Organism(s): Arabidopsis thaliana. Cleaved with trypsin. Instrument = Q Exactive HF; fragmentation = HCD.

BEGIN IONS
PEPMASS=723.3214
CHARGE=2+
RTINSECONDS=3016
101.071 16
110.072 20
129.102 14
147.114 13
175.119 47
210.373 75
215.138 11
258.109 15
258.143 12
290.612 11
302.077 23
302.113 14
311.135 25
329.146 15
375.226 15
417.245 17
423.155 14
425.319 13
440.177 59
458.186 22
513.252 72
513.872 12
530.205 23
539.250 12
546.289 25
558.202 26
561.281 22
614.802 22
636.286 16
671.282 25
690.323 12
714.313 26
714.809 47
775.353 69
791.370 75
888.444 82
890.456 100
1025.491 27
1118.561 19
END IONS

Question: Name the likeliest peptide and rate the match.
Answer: SSMDHLNDELER [99%]

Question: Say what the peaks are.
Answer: 110.072 = imm(H) | 175.119 = y1 | 417.245 = y3 | 513.252 = y8++ | 530.205 = a5 | 546.289 = y4 | 558.202 = b5 | 636.286 = y10++ | 671.282 = b6 | 714.313 = precursor-H2O++ | 714.809 = precursor-NH3++ | 775.353 = y6 | 888.444 = y7 | 1025.491 = y8
Likely co-fragmented peptide: EAQEVVTEADVEK, 2+, precursor 723.85. Ions: 147.114 = y1 | 329.146 = b3 | 375.226 = y3 | 458.186 = b4 | 1118.561 = y10